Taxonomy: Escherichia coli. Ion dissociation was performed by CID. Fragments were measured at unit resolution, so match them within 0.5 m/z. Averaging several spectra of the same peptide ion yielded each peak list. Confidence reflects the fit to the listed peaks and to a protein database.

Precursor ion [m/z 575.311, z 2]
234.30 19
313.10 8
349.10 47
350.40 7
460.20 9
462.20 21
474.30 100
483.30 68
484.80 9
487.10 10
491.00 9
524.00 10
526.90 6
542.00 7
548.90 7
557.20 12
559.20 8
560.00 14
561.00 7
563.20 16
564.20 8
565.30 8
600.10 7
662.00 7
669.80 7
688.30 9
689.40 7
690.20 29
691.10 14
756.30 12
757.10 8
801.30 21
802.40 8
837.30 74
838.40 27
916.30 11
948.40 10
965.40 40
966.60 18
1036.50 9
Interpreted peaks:
mz,ion
313.10,b3
349.10,y3
460.20,b4
462.20,y4
474.30,y8-H2O 2+
483.30,y8 2+
557.20,b5-H2O
688.30,b6
690.20,y6
691.10,y6 iso1
801.30,b7
802.40,b7 iso1
837.30,y7
838.40,y7 iso1
916.30,b8
948.40,y8-NH3
965.40,y8
966.60,y8 iso1
1036.50,y9
Proposed sequence: LAQFDLIDSK (confidence 0.99)
Molecular formula: C52H84N12O17 | Calculated mass: 1148.6077 Da | Matched intensity: 74% | Protein match: Putative aminohydrolase SsnA (ssnA, Q46812) | Residues whose order the peaks leave open: D5-L6, S9-K10